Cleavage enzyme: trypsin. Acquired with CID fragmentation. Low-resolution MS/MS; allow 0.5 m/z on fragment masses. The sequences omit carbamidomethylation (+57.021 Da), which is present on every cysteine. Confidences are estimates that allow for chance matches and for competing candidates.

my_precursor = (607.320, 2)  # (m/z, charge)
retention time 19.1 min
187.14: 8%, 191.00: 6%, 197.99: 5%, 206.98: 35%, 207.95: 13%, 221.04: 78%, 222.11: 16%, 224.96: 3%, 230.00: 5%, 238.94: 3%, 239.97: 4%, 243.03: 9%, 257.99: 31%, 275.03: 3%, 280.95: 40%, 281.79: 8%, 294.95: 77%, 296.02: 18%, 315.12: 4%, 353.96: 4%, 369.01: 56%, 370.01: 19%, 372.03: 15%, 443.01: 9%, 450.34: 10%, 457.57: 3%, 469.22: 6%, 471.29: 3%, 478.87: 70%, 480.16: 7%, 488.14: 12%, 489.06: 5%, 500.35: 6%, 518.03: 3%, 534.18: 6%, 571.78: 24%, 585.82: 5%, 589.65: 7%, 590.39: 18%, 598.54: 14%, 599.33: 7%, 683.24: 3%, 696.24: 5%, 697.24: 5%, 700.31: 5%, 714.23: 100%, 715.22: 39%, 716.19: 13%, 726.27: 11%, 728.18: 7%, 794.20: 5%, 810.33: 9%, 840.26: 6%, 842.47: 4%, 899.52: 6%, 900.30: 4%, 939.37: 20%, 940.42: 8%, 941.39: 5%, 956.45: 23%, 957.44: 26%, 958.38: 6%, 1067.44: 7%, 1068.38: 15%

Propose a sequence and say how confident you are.
* AWGGKPENVQK 99%

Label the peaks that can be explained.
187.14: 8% [unknown], 191.00: 6% [unknown], 197.99: 5% [unknown], 206.98: 35% [unknown], 207.95: 13% [unknown], 221.04: 78% [unknown], 222.11: 16% [unknown], 224.96: 3% [unknown], 230.00: 5% [a2], 238.94: 3% [unknown], 239.97: 4% [b2-H2O], 243.03: 9% [unknown], 257.99: 31% [b2], 275.03: 3% [y2], 280.95: 40% [unknown], 281.79: 8% [unknown], 294.95: 77% [unknown], 296.02: 18% [unknown], 315.12: 4% [b3], 353.96: 4% [b4-H2O], 369.01: 56% [unknown], 370.01: 19% [unknown], 372.03: 15% [b4], 443.01: 9% [unknown], 450.34: 10% [y8^2+], 457.57: 3% [unknown], 469.22: 6% [unknown], 471.29: 3% [unknown], 478.87: 70% [y9^2+], 480.16: 7% [unknown], 488.14: 12% [y4], 489.06: 5% [unknown], 500.35: 6% [unknown], 518.03: 3% [unknown], 534.18: 6% [unknown], 571.78: 24% [y10^2+], 585.82: 5% [unknown], 589.65: 7% [unknown], 590.39: 18% [unknown], 598.54: 14% [unknown], 599.33: 7% [unknown], 683.24: 3% [unknown], 696.24: 5% [y6-H2O], 697.24: 5% [y6-NH3], 700.31: 5% [unknown], 714.23: 100% [y6], 715.22: 39% [y6 isotope], 716.19: 13% [unknown], 726.27: 11% [b7], 728.18: 7% [unknown], 794.20: 5% [unknown], 810.33: 9% [unknown], 840.26: 6% [b8], 842.47: 4% [y7], 899.52: 6% [y8], 900.30: 4% [unknown], 939.37: 20% [b9], 940.42: 8% [b9 isotope], 941.39: 5% [unknown], 956.45: 23% [y9], 957.44: 26% [unknown], 958.38: 6% [unknown], 1067.44: 7% [b10], 1068.38: 15% [unknown]

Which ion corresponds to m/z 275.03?
The peak at m/z 275.03 belongs to y2, i.e. the last 2 residues (QK), charge 1+.

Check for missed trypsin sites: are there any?
The peptide contains none.

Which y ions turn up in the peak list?
y2, y4, y6, y7, y8, y9 and y10.

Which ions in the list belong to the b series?
b2, b3, b4, b7, b8, b9 and b10.